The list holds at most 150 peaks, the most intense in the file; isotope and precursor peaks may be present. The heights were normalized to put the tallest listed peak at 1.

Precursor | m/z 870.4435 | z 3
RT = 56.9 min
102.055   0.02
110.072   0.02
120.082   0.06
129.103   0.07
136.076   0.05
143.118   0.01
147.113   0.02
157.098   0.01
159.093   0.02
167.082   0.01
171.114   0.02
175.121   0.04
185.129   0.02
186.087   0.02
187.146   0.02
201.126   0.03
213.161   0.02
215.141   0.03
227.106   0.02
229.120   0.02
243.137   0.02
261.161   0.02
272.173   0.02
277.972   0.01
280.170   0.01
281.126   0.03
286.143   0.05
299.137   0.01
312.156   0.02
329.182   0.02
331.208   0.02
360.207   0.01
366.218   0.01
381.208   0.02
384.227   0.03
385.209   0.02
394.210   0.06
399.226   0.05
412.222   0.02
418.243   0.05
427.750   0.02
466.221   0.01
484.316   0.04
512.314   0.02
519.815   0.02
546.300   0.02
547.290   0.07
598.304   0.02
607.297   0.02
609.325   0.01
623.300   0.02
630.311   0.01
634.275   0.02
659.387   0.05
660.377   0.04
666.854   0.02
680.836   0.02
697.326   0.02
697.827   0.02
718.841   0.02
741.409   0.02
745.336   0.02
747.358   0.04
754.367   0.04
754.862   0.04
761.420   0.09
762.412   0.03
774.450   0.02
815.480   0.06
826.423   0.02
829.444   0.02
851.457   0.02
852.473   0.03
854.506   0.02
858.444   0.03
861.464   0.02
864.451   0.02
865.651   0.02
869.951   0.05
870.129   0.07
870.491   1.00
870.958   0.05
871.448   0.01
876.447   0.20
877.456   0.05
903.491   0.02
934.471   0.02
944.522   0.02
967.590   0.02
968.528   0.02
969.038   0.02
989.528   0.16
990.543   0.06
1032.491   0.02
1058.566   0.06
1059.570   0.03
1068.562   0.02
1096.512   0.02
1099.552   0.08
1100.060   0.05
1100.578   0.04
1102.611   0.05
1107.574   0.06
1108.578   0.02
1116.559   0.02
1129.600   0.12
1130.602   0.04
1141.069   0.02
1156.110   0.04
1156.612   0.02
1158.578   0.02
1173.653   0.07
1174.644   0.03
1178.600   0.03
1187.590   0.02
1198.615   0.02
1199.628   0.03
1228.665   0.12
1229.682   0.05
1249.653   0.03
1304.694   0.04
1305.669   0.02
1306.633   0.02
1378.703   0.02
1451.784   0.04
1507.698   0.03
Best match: GGPSLGFYEHLFMAILDTLESGVR
Chance of being right: 0.99
Modified residues: none; Error: +3.5 ppm; Matched intensity: 39%; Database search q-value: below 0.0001; Protein: Transcriptional regulator, TetR family (DVU_1760, Q72B76); Residues: 118-141; Observed mass: 2608.309 Da; Stretches of unproven order: G1-P3, G6-E9, H10-L11, G22-V23
Fragment assignments: immonium E at 102.055; immonium H at 110.072; immonium F at 120.082; GV-CO internal at 129.103; immonium Y at 136.076; LG-CO internal at 143.118; GV internal at 157.098; LG internal at 171.114; y1 at 175.121; AI internal at 185.129; TL-CO internal at 187.146; SL internal at 201.126; TL internal at 215.141; LD internal at 229.120; LE internal at 243.137; LF internal at 261.161; b4-H2O at 281.126; b4 at 299.137; y3 at 331.208; y7 2+ at 381.208; a5 at 384.227; b5-H2O at 394.210; b5 at 412.222; y4 at 418.243; y5 at 547.290; b7-H2O at 598.304; y6 at 660.377; b13 2+ at 718.841; b14-H2O 2+ at 745.336; b14 2+ at 754.367; b14 2+ iso1 at 754.862; y7 at 761.420; y15 2+ at 851.457; y8-H2O at 858.444; precursor-H2O 3+ at 864.451; y8 at 876.447; y8 iso1 at 877.456; y9 at 989.528; y19 2+ at 1099.552; y19 2+ iso1 at 1100.060; y10 at 1102.611; y20 2+ at 1156.110; y20 2+ iso1 at 1156.612; b11 at 1158.578; y11 at 1173.653; y21 2+ at 1199.628; y12 at 1304.694; y13 at 1451.784; b14 at 1507.698

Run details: Species in the dataset: Nitratidesulfovibrio vulgaris str. Hildenborough and Methanococcus maripaludis S2. Sample details: material: whole cells; medium: CCMA medium, anaerobic, 37 °C; time: stationary phase. Enzyme used for proteolysis: trypsin. MS/MS on Orbitrap Exploris 480, fragmentation by HCD.